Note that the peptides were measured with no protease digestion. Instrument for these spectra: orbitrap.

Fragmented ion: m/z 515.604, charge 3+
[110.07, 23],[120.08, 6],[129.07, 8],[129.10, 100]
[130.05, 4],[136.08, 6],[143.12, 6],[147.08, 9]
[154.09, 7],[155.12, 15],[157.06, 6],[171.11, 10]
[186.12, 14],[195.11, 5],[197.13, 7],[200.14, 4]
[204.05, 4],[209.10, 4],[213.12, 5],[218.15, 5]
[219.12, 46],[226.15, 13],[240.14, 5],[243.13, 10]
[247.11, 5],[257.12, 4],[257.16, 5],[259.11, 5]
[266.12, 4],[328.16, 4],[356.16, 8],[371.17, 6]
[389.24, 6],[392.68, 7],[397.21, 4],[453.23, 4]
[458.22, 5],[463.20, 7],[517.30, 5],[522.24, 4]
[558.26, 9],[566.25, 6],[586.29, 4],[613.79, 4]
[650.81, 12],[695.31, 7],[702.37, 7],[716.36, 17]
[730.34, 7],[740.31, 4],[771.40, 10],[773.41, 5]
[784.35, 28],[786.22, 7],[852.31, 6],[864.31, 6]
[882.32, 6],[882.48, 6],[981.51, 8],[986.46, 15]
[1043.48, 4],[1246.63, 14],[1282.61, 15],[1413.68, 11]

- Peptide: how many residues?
  Number of residues: 16.

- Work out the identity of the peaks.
  143.12 = a2; 171.11 = b2; 243.13 = y2-H2O; 389.24 = y3; 517.30 = y5; 702.37 = y7; 716.36 = y15²⁺; 773.41 = y8; 981.51 = y10; 1246.63 = y13

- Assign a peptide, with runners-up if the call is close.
  1. LGQGAHHAAGQAGKEL (0.99)